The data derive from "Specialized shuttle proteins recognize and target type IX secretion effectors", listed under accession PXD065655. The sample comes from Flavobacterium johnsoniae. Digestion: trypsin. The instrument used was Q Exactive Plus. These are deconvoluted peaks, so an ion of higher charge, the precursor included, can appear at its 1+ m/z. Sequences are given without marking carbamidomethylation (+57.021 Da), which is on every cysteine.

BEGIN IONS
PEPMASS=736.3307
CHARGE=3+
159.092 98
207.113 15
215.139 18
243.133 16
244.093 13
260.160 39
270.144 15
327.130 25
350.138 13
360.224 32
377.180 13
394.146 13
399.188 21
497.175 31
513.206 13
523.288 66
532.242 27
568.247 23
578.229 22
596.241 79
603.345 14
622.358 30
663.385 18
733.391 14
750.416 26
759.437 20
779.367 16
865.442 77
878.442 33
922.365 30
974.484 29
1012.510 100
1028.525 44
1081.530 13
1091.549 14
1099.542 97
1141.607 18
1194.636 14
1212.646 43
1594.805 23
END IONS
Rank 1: TTM(+15.99)M(+15.99)VPDNWSFDQVYNVK [0.99]
Formula: C97H143N23O32S2; Explained intensity: 68%; Measured neutral mass: 2205.970 Da
Interpreted peaks:
- 159.092: immonium W
- 244.093: internal-DQ
- 327.130: internal-PDN
- 350.138: b3+
- 360.224: y3+
- 377.180: internal-VYN
- 394.146: internal-M(+15.99)M(+15.99)V
- 497.175: b4+
- 513.206: internal-PDNW
- 523.288: y4+
- 532.242: b5-CH4SO+
- 568.247: a5+
- 578.229: b5-H2O+
- 596.241: b5+
- 622.358: y5+
- 733.391: y6-NH3+
- 750.416: y6+
- 865.442: y7+
- 922.365: b8+
- 1012.510: y8+
- 1081.530: y9-H2O+
- 1099.542: y9+